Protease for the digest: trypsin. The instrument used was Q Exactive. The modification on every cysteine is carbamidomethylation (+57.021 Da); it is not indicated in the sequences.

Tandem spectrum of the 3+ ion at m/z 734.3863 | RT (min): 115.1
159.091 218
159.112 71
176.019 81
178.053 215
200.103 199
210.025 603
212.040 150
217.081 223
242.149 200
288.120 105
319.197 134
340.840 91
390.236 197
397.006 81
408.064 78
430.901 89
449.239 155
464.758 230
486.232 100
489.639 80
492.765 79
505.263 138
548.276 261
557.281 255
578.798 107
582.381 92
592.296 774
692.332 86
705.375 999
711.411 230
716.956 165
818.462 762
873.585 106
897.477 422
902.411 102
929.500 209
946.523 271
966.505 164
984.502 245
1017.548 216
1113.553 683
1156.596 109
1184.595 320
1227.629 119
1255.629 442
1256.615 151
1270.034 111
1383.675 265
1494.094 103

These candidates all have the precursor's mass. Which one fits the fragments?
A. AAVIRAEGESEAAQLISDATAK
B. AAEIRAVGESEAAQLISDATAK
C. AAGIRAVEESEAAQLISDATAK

Option A. Matched b and y ions per candidate: 20 for A, 18 for B and 18 for C.

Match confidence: 99%
Annotated peaks: y3 at 319.197, y4 at 390.236, y5 at 505.263, y6 at 592.296, y7 at 705.375, y8 at 818.462, y9 at 946.523, y10 at 1017.548, b3 at 242.149, b6 at 582.381, b7 at 711.411, b9 at 897.477, b9++ at 449.239, b10 at 984.502, b10++ at 492.765, b11 at 1113.553, b11++ at 557.281, b12 at 1184.595, b13 at 1255.629, b14 at 1383.675, y9-NH3 at 929.500, y9-H2O++ at 464.758, b10-H2O at 966.505, b11-H2O++ at 548.276, a12 at 1156.596, a13 at 1227.629, internal-AQ at 200.103, internal-ES at 217.081, internal-SEA at 288.120